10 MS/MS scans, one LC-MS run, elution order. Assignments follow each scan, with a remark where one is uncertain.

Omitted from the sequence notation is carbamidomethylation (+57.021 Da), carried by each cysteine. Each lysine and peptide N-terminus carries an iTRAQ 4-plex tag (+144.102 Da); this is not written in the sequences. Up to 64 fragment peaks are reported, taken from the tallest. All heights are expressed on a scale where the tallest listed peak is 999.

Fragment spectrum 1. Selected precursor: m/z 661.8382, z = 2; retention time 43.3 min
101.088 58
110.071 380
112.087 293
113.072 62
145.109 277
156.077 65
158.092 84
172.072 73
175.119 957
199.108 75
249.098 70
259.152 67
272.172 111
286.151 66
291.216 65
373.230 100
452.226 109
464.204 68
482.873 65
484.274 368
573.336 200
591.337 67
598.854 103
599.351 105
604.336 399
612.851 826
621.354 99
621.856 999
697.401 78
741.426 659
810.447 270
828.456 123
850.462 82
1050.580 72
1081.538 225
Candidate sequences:
  NRS(ph)PAPTVTR: 0.99
Peak annotations:
* 112.09 = immonium R-NH3
* 145.11 = cleaved tag
* 158.09 = y1-NH3
* 175.12 = y1
* 199.11 = int(PT)
* 259.15 = b1
* 484.27 = b3-H3PO4
* 573.34 = y5
* 612.85 = prec-H3PO4^2
* 741.43 = y7
* 810.45 = y8-H3PO4
* 850.46 = b7-H3PO4
* 1050.58 = b9-H3PO4

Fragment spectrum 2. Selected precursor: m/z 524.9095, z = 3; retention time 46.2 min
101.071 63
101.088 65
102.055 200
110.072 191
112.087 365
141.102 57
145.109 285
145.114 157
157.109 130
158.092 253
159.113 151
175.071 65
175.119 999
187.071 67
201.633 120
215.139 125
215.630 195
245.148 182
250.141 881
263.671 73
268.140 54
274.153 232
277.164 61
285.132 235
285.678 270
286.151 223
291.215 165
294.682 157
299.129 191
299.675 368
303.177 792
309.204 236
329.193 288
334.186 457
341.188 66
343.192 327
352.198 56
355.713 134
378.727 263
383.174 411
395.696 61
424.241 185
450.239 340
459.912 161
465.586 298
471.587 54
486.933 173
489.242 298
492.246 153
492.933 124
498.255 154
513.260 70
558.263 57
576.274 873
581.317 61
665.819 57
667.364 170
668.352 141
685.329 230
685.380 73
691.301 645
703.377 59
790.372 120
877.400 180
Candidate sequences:
  ERS(ph)VSVDSGEQR: 0.99
Peak annotations:
* 101.07 = immonium Q
* 102.06 = immonium E
* 112.09 = immonium R-NH3
* 145.11 = cleaved tag
* 157.11 = y1-H2O
* 158.09 = y1-NH3
* 175.12 = y1
* 187.07 = int(GE)
* 215.63 = b2^2
* 250.14 = b3-H3PO4^2
* 274.15 = b1
* 286.15 = y2-NH3
* 299.13 = b3^2
* 299.68 = b4-H3PO4^2
* 303.18 = y2
* 343.19 = b5-H3PO4^2
* 383.17 = b5-H2O^2
* 450.24 = b7-H3PO4^2
* 489.24 = y4
* 492.25 = prec-H3PO4^3
* 558.26 = y5-H2O
* 576.27 = y5
* 685.38 = b5-H3PO4
* 691.30 = y6
* 790.37 = y7
* 877.40 = y8

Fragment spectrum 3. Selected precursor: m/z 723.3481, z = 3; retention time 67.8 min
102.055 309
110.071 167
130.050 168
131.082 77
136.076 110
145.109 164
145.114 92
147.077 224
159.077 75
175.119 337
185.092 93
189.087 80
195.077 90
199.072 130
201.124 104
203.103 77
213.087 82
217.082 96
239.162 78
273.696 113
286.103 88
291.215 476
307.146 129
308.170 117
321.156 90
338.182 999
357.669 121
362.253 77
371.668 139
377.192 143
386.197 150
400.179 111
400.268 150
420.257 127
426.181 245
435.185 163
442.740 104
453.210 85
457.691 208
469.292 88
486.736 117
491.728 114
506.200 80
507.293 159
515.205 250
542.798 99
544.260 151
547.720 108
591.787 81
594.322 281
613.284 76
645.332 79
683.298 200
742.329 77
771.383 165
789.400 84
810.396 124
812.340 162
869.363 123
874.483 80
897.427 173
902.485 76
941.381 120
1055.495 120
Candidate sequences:
  RTGSS(ph)SSILSASSESSEK: 0.55
  RTGS(ph)SSSILSASSESSEK: 0.30
  RT(ph)GSSSSILSASSESSEK: 0.05
Peak annotations under the best match:
* 102.06 = immonium E
* 145.11 = cleaved tag
* 291.22 = y1
* 308.17 = b5-H3PO4^2
* 420.26 = y2
* 435.19 = b7-H2O^2
* 491.73 = b8-H2O^2
* 507.29 = y3
* 591.79 = b10-H2O^2
* 594.32 = y4
* 789.40 = b7-H3PO4
* 810.40 = y6
* 869.36 = b7-H2O
* 897.43 = y7
* 902.49 = b8-H3PO4
* 1055.50 = y9

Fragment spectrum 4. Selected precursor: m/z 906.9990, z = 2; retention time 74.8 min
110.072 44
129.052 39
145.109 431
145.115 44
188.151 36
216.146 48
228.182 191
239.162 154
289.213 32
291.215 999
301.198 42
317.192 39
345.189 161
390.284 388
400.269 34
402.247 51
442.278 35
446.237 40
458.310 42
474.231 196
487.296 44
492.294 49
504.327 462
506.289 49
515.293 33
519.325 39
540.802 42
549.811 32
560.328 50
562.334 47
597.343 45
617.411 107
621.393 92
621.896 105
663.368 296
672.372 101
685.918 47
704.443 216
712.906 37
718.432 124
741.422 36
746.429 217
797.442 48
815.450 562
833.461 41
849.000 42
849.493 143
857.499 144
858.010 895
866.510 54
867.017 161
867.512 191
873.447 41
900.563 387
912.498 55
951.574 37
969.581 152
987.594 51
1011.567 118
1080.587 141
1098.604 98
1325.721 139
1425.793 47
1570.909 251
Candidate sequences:
  AEEKS(ph)PVSINVK: 0.99
Peak annotations:
* 145.11 = cleaved tag
* 188.15 = a1
* 216.15 = b1
* 291.22 = y1
* 317.19 = a2
* 345.19 = b2
* 390.28 = y2
* 402.25 = int(EK)
* 446.24 = a3
* 474.23 = b3
* 487.30 = y3-NH3
* 504.33 = y3
* 506.29 = b7-H3PO4^2
* 549.81 = b8-H3PO4^2
* 617.41 = y4
* 621.39 = y9-H3PO4^2
* 621.90 = y9-H3PO4^2 isotope
* 663.37 = b10-H3PO4^2
* 685.92 = y10-H3PO4^2
* 704.44 = y5
* 712.91 = b11-H3PO4^2
* 718.43 = a4
* 746.43 = b4
* 815.45 = b5-H3PO4
* 858.01 = prec-H3PO4^2
* 900.56 = y7
* 912.50 = b6-H3PO4
* 969.58 = y8-H3PO4
* 1011.57 = b7-H3PO4
* 1098.60 = b8-H3PO4
* 1325.72 = b10-H3PO4

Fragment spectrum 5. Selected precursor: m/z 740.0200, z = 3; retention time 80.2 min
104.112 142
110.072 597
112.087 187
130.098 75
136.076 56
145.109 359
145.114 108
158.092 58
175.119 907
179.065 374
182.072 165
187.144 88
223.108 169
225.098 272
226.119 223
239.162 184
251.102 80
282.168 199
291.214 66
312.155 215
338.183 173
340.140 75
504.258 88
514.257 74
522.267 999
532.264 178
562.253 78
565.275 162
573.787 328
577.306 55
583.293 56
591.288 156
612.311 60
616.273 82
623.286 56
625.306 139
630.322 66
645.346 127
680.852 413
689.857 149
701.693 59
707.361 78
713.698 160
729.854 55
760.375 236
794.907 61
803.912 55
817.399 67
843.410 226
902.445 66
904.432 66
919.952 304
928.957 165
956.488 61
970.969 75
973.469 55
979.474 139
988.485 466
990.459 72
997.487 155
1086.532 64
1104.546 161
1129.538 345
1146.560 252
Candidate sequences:
  HSYIDTIPQSSRS(ph)PSYR: 0.95
Peak annotations:
* 110.07 = immonium H
* 112.09 = immonium R-NH3
* 136.08 = immonium Y
* 145.11 = cleaved tag
* 158.09 = y1-NH3
* 175.12 = y1
* 223.11 = int(SY-CO)
* 226.12 = int(PQ)
* 251.10 = int(SY)
* 282.17 = b1
* 338.18 = y2
* 504.26 = y4-H2O
* 514.26 = b3-H2O
* 522.27 = y4
* 532.26 = b3
* 573.79 = y10-H3PO4^2
* 591.29 = y5-H3PO4
* 645.35 = b4
* 680.85 = y12-H3PO4^2
* 707.36 = prec-H3PO4^3
* 760.38 = b5
* 794.91 = y14-H3PO4^2
* 843.41 = b6-H2O
* 919.95 = y16-H3PO4^2
* 956.49 = b7-H2O
* 1146.56 = y10-H3PO4

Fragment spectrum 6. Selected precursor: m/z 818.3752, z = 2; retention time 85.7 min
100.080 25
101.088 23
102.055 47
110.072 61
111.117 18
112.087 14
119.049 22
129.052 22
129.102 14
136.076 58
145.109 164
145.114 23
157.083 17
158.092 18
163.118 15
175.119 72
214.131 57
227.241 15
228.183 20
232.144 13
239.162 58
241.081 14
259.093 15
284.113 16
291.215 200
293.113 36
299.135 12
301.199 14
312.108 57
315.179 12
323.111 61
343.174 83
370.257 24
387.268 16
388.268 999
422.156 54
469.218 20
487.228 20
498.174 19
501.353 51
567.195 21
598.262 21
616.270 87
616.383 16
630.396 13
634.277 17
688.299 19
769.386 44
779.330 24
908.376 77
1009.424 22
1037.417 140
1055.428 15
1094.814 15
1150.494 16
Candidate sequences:
  S(ph)EGSEYEEIPK: 0.65
  S(ph)EGSEYEELPK: 0.30
Peak annotations under the best match:
* 102.06 = immonium E
* 136.08 = immonium Y
* 145.11 = cleaved tag
* 241.08 = int(EE-H2O)
* 259.09 = int(EE)
* 284.11 = a1
* 291.22 = y1
* 293.11 = int(EY)
* 312.11 = b1
* 343.17 = b2-H3PO4
* 370.26 = y2-H2O
* 388.27 = y2
* 422.16 = int(EYE)
* 487.23 = b4-H3PO4
* 498.17 = b3
* 501.35 = y3
* 567.20 = b4-H2O
* 616.27 = b5-H3PO4
* 630.40 = y4
* 769.39 = prec-H3PO4^2
* 779.33 = b6-H3PO4
* 908.38 = b7-H3PO4
* 1037.42 = b8-H3PO4
* 1150.49 = b9-H3PO4

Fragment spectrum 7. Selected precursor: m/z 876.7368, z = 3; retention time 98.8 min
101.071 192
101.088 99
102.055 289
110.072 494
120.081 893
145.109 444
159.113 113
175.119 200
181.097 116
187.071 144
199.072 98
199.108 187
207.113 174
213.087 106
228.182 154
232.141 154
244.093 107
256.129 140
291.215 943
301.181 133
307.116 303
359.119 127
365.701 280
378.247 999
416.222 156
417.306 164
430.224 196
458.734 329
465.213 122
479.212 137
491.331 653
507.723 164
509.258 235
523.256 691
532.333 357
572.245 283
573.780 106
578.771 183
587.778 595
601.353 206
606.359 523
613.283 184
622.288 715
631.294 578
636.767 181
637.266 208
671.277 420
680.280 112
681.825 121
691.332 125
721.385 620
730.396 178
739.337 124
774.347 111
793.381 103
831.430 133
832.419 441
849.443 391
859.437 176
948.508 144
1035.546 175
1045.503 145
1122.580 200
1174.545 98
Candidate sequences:
  KDS(ph)EEGEESFSSVQDDLSK: 0.99
Peak annotations:
* 101.07 = immonium Q
* 102.06 = immonium E
* 120.08 = immonium F
* 145.11 = cleaved tag
* 187.07 = int(EG)
* 244.09 = int(QD)
* 291.22 = y1
* 301.18 = b3-H3PO4^2
* 359.12 = int(QDD)
* 365.70 = b4-H3PO4^2
* 378.25 = y2
* 416.22 = y6-H2O^2
* 417.31 = b1
* 430.22 = b5-H3PO4^2
* 458.73 = b6-H3PO4^2
* 479.21 = b5^2
* 491.33 = y3
* 507.72 = b6^2
* 523.26 = b7-H3PO4^2
* 532.33 = b2
* 572.25 = b7^2
* 587.78 = b8-H3PO4^2
* 601.35 = b3-H3PO4
* 606.36 = y4
* 631.29 = b9-H3PO4^2
* 636.77 = b8^2
* 637.27 = b8^2 isotope
* 671.28 = b9-H2O^2
* 680.28 = b9^2
* 721.39 = y5
* 730.40 = b4-H3PO4
* 831.43 = y6-H2O
* 832.42 = y6-NH3
* 849.44 = y6
* 859.44 = b5-H3PO4
* 948.51 = y7
* 1035.55 = y8
* 1045.50 = b7-H3PO4
* 1122.58 = y9
* 1174.55 = b8-H3PO4

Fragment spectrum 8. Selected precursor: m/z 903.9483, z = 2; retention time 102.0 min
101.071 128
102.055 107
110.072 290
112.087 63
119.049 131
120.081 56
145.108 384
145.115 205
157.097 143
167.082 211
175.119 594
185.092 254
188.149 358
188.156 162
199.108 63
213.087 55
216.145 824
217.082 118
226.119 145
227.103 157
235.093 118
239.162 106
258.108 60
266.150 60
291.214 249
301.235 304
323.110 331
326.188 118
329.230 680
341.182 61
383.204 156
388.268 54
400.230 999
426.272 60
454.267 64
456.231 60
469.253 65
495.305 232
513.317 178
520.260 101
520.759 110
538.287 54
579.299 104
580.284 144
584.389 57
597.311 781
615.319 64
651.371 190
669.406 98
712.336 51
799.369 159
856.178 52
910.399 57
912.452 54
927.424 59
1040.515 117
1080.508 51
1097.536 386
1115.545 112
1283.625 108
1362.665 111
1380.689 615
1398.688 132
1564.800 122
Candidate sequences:
  ALPSVGLQSDQS(ph)PQR: 0.98
Peak annotations:
* 101.07 = immonium Q
* 112.09 = immonium R-NH3
* 145.11 = cleaved tag
* 157.10 = int(VG)
* 167.08 = int(PS-H2O)
* 175.12 = y1
* 185.09 = int(PS)
* 188.15 = a1
* 216.15 = b1
* 226.12 = int(PQ)
* 301.24 = a2
* 329.23 = b2
* 341.18 = int(PSVG)
* 383.20 = y3-NH3
* 400.23 = y3
* 454.27 = int(PSVGL)
* 469.25 = y4-H3PO4
* 495.31 = b4-H2O
* 513.32 = b4
* 520.76 = y9-H3PO4^2
* 597.31 = y5-H3PO4
* 669.41 = b6
* 712.34 = y6-H3PO4
* 799.37 = y7-H3PO4
* 927.42 = y8-H3PO4
* 1040.52 = y9-H3PO4
* 1097.54 = y10-H3PO4
* 1283.63 = y12-H3PO4
* 1380.69 = y13-H3PO4

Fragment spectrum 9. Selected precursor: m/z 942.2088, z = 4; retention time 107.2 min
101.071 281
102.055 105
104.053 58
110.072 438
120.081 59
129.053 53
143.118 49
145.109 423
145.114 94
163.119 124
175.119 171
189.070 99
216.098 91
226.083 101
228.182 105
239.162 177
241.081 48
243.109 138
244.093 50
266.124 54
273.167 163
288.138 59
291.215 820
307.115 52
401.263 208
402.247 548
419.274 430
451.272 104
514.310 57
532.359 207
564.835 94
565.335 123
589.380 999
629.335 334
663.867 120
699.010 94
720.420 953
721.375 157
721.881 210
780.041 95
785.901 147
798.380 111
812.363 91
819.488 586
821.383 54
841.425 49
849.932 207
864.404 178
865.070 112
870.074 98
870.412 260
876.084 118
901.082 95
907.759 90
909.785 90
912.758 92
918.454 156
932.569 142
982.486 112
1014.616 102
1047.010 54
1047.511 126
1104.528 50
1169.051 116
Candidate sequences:
  QLQDKLNES(ph)DEQHQENEGTNQLVMGIQK: 0.99
Peak annotations:
* 101.07 = immonium Q
* 102.06 = immonium E
* 104.05 = immonium M
* 110.07 = immonium H
* 145.11 = cleaved tag
* 189.07 = int(MG)
* 216.10 = int(TN)
* 243.11 = int(NQ)
* 244.09 = int(QD)
* 266.12 = int(QH)
* 273.17 = b1
* 288.14 = int(VMG)
* 291.22 = y1
* 401.26 = y2-H2O
* 402.25 = y2-NH3
* 419.27 = y2
* 451.27 = b5^2
* 514.31 = b3
* 532.36 = y3
* 564.84 = b7^2
* 565.34 = b7^2 isotope
* 589.38 = y4
* 629.34 = b4
* 663.87 = b9-H3PO4^2
* 720.42 = y5
* 721.38 = b10-H3PO4^2
* 721.88 = b10-H3PO4^2 isotope
* 785.90 = b11-H3PO4^2
* 819.49 = y6
* 849.93 = b12-H3PO4^2
* 918.45 = b13-H3PO4^2
* 932.57 = y7
* 982.49 = b14-H3PO4^2
* 1014.62 = b6
* 1047.01 = b15-H3PO4^2
* 1047.51 = b15-H3PO4^2 isotope

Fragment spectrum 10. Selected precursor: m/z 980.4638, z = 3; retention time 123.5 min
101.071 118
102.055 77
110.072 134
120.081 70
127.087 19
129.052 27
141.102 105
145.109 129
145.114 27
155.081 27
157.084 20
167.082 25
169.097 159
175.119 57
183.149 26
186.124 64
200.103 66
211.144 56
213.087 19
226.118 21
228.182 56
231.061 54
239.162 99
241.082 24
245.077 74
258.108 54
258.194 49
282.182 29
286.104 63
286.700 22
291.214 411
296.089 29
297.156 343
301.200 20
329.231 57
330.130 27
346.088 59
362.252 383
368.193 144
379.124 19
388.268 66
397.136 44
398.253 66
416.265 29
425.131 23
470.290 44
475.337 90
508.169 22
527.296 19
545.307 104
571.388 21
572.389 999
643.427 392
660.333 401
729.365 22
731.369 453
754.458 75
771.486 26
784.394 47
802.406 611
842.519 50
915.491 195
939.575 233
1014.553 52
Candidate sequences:
  LASEDAALVDDDEESDT(ph)PAQAPLAK: 0.65
  LASEDAALVDDDEES(ph)DTPAQAPLAK: 0.35
Peak annotations under the best match:
* 101.07 = immonium Q
* 102.06 = immonium E
* 141.10 = int(PA-CO)
* 145.11 = cleaved tag
* 169.10 = int(PA)
* 183.15 = int(PL-CO)
* 200.10 = int(AQ)
* 211.14 = int(PL)
* 231.06 = int(DD)
* 245.08 = int(ED)
* 258.11 = int(DAA)
* 258.19 = b1
* 282.18 = int(APL)
* 286.70 = y4^2
* 291.21 = y1
* 297.16 = int(PAQ)
* 329.23 = b2
* 330.13 = int(VDD)
* 346.09 = int(DDD)
* 362.25 = y2
* 368.19 = int(PAQA)
* 388.27 = a3
* 398.25 = b3-H2O
* 416.27 = b3
* 470.29 = y8^2
* 475.34 = y3
* 527.30 = b4-H2O
* 545.31 = b4
* 572.39 = y4
* 643.43 = y5
* 660.33 = b5
* 731.37 = b6
* 754.46 = y6-NH3
* 771.49 = y6
* 784.39 = b7-H2O
* 802.41 = b7
* 842.52 = y7
* 915.49 = b8
* 939.58 = y8
* 1014.55 = b9

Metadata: The sample comes from Mus musculus. Protease: trypsin. Data acquired on Q Exactive.